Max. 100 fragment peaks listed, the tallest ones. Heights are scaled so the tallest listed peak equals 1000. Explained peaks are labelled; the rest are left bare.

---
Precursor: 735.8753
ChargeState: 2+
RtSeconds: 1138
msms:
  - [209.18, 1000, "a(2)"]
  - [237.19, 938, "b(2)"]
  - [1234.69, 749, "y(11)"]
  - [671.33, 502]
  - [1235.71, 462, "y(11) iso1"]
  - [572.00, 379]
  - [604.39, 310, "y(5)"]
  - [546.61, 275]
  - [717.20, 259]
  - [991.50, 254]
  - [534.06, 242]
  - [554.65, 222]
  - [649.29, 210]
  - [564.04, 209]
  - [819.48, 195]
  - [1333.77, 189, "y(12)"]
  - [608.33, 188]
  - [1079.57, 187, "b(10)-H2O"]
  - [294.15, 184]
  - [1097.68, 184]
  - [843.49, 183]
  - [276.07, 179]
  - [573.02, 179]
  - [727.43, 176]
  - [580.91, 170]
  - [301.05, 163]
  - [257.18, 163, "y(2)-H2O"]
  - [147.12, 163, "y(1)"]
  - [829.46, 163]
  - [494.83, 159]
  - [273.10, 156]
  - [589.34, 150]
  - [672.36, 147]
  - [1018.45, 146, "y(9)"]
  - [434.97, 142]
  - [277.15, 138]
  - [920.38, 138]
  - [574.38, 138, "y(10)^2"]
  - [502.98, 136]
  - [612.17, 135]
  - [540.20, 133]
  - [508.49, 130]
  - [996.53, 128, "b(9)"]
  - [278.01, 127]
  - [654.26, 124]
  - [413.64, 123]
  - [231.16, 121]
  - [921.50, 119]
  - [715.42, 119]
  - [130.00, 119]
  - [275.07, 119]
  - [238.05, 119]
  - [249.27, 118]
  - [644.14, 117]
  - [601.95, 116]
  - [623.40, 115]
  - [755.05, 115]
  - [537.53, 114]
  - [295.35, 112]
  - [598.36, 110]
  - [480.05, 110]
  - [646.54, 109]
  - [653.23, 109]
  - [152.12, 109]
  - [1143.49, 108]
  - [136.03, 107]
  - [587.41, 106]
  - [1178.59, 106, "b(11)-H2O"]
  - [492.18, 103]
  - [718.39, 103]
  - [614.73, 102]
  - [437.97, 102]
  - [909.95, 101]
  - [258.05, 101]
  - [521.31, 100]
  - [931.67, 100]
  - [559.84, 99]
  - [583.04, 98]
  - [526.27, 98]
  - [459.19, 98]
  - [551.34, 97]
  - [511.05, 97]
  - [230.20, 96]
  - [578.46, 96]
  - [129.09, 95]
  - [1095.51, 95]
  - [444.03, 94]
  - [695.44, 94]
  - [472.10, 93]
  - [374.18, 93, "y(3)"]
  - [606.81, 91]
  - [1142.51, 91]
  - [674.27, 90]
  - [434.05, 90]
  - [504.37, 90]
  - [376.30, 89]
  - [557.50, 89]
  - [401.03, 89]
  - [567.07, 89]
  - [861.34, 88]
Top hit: HVSEAETIETVQK - 0.99
Mods: none
Formula: C62H103N17O24
Mass error: -0.1 ppm
Share of listed intensity explained: 29%
Cleavages seen: 8 of 12
Protein: Chemotaxis protein CheA (Ccel_2027, B8I3N0)
Neutral mass: 1469.736 Da

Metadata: Conditions of this sample: organism: Ruminiclostridium cellulolyticum + Desulfovibrio vulgaris + Methanospirillum hungatei + Methanosaeta concilii; strain: H10 + Hildenborough + JF-1 + GP6; material: cells (quad-culture cell pellet); medium: modified VM medium with 10 g/L cellulose. Proteins were cut into peptides with trypsin. Peptides were fragmented with HCD and the spectra were recorded on LTQ Orbitrap Elite. MS2 resolution: low (0.5 m/z tolerance).